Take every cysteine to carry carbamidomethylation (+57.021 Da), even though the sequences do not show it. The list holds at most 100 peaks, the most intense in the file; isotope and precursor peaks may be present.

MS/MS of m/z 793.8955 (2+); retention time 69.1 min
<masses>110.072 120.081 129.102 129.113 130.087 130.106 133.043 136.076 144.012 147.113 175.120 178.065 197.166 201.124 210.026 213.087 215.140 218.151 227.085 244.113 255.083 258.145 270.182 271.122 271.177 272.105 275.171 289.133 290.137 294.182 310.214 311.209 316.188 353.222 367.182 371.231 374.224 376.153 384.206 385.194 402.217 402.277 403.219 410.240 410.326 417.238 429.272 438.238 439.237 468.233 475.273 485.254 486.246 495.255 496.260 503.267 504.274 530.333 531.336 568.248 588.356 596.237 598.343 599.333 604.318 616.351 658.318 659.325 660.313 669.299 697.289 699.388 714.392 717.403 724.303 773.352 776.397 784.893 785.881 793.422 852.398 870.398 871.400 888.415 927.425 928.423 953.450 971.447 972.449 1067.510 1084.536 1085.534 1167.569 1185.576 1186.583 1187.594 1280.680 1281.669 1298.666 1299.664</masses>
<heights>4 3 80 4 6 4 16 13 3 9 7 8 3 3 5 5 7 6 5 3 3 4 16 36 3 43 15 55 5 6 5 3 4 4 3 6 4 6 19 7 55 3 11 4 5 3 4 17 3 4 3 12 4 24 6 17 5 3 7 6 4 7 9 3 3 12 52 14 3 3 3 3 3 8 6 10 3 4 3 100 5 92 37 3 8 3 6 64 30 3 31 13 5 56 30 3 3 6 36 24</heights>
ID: CKLTITPDYGYGAK
Confidence in the match: 99%
Modifications: only the fixed ones
Chemical formula: C71H111N17O22S
Calculated mass: 1585.7810 Da
Matched intensity: 79%
Cleavages seen: 12 of 13
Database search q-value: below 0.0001
Precursor neutral mass: 1585.776 Da
What each peak is: {"129.102": "y1-H2O", "130.087": "y1-NH3", "130.106": "y1-H2O M+1", "133.043": "a1", "136.076": "Imm-Y", "147.113": "y1", "201.124": "y2-NH3", "213.087": "internal-PD", "215.140": "internal-LT", "218.151": "y2", "258.145": "y3-NH3", "271.122": "b2-H2O", "272.105": "b2-NH3", "275.171": "y3", "289.133": "b2", "290.137": "b2 M+1", "316.188": "internal-TIT", "374.224": "a3", "376.153": "internal-PDY", "384.206": "b3-H2O", "385.194": "b3-NH3", "402.217": "b3", "403.219": "b3 M+1", "429.272": "internal-LTIT", "438.238": "y4", "475.273": "a4", "485.254": "b4-H2O", "486.246": "b4-NH3", "495.255": "y5", "496.260": "y5 M+1", "503.267": "b4", "504.274": "b4 M+1", "588.356": "a5", "596.237": "internal-PDYGY", "598.343": "b5-H2O", "599.333": "b5-NH3", "616.351": "b5", "658.318": "y6", "659.325": "y6 M+1", "699.388": "b6-H2O", "717.403": "b6", "773.352": "y7", "784.893": "precursor-H2O^2", "852.398": "y8-H2O", "870.398": "y8", "871.400": "y8 M+1", "953.450": "y9-H2O", "971.447": "y9", "972.449": "y9 M+1", "1067.510": "y10-NH3", "1084.536": "y10", "1085.534": "y10 M+1", "1167.569": "y11-H2O", "1185.576": "y11", "1186.583": "y11 M+1", "1187.594": "y11 M+2", "1280.680": "y12-H2O", "1298.666": "y12", "1299.664": "y12 M+1"}

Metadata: Origin (species): Dreissena rostriformis bugensis. Conditions of this sample: material: digestive gland. Proteins were proteolysed with trypsin. The instrument used was Q Exactive HF-X.